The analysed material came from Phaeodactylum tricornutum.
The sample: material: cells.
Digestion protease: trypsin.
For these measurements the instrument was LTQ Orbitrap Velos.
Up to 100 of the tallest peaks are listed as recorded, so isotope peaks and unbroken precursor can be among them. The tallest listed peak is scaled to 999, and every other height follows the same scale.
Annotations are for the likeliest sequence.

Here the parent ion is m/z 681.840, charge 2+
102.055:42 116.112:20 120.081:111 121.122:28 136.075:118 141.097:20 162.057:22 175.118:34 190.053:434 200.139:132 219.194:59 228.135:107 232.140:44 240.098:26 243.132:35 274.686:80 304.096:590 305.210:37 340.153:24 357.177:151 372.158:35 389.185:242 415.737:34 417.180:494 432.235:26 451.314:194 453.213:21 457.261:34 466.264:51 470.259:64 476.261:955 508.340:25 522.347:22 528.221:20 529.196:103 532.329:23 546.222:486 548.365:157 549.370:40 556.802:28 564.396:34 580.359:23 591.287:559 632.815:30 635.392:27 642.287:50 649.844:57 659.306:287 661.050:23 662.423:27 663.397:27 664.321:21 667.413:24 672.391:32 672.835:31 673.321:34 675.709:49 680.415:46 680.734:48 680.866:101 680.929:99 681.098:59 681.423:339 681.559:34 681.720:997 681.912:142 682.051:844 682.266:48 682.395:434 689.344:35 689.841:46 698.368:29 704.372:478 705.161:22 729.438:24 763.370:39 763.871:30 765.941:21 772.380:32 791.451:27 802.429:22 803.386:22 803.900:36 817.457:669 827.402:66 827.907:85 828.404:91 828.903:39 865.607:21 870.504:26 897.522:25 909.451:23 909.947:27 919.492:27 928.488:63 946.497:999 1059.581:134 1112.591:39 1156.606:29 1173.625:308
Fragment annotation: 175.118 [y1 +R]; 232.140 [y2 +G]; 476.261 [y4 +PF]; 591.287 [y5 +D]; 704.372 [y6 +L]; 817.457 [y7 +L]; 946.497 [y8 +E]; 1059.581 [y9 +L]; 1173.625 [y10 +N]; 190.053 [b1 +(ac)-M(ox)]; 304.096 [b2 +N]; 417.180 [b3 +L]; 546.222 [b4 +E]; 659.306 [b5 +L]; 928.488 [y8-H2O]; 1156.606 [y10-NH3]; 240.098 [b2-CH4SO]; 529.196 [b4-NH3]; 162.057 [a1]; 389.185 [a3]; 649.844 [p-CH4SO^2+]; 672.835 [p-H2O^2+]; 673.321 [p-NH3^2+]; 200.139 [internal-NL-CO]; 228.135 [internal-NL]; 243.132 [internal-LE]; 357.177 [internal-NLE]; 470.259 [internal-NLEL]; 102.055 [imm. E]; 116.112 [reporter]; 121.122 [reporter]
ID: (ac)-M(ox)NLELLDPFGR
Probability: 99%
Elemental formula: C60H95N15O19S
Intensity explained: 58%
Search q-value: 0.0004
From protein: WD40 repeat-like protein (PHATRDRAFT_48160, B7G671)
Residues: 1-11
Residues the ladder does not order: P8-F9